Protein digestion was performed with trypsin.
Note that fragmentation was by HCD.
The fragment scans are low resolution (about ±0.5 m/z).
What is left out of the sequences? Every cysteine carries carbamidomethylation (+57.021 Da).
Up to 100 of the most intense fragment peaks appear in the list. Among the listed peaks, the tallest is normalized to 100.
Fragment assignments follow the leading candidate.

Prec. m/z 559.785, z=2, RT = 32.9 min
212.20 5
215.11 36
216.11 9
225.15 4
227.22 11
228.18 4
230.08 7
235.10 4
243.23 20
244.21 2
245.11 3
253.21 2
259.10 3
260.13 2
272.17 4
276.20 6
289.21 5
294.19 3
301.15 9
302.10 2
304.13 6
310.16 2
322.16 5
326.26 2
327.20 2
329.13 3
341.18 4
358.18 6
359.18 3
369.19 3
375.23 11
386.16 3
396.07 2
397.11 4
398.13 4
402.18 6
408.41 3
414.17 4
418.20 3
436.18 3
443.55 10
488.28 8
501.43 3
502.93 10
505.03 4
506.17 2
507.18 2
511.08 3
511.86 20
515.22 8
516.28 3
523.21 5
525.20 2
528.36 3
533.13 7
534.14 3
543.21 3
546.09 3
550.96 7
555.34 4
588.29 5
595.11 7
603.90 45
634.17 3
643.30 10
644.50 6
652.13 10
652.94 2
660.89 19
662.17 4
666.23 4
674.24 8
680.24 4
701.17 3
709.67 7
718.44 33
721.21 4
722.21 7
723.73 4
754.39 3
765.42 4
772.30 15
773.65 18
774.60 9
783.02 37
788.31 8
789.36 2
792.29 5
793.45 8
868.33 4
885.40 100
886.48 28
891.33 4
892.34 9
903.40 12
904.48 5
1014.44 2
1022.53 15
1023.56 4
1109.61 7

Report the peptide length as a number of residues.
The peptide is 9 residues long.

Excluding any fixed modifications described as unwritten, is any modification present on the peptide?
Negative.

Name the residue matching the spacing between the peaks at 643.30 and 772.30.
Taking the difference yields 129.00, in agreement with glutamate (E), residue mass 129.04.

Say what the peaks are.
289.21 y2 +NR, 402.18 y3 +I, 515.22 y4 +L, 643.30 y5 +Q, 772.30 y6 +E, 903.40 y7 +M, 502.93 y8++ +T, 603.90 b5, 754.39 y6-H2O, 329.13 b3-H2O, 516.28 y4 isotope, 904.48 y7 isotope

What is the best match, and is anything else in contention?
  NTMEQLINR: confident